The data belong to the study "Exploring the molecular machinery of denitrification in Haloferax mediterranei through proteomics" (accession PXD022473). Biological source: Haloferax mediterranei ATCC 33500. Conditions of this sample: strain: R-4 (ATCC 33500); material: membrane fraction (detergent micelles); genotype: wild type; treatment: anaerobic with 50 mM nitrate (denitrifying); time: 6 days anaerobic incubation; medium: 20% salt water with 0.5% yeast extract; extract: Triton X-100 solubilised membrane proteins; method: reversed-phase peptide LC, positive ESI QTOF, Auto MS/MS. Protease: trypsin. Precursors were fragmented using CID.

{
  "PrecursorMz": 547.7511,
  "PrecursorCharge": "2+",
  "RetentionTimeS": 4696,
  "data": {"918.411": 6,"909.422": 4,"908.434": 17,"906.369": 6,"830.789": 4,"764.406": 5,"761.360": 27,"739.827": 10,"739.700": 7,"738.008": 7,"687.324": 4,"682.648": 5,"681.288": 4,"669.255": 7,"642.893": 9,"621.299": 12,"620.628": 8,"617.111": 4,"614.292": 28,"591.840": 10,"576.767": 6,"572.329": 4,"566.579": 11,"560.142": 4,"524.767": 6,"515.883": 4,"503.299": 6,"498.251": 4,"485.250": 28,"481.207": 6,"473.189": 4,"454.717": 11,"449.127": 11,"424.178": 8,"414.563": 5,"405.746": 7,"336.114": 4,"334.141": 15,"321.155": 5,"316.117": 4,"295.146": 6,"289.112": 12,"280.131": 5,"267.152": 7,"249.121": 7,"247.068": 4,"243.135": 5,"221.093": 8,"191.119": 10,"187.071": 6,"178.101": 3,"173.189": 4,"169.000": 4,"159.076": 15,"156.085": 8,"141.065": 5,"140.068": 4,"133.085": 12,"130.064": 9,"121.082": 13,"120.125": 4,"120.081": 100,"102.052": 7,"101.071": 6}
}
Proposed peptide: DAFFEFYR, probability 98%
PTMs: none
Molecular formula: C54H67N11O14
Share of listed intensity explained: 44%
Bonds covered: 4 of 7
Species: Haloferax mediterranei
Precursor neutral mass: 1093.488 Da
What each peak is:
- imm(F), 120.081
- y3, 485.250
- y4, 614.292
- y5, 761.360
- y6, 908.434
- b3, 334.141
- a2, 159.076
- y6 2+, 454.717
- internal FF, 295.146
- b2, 187.071
- b4, 481.207
- y2-NH3, 321.155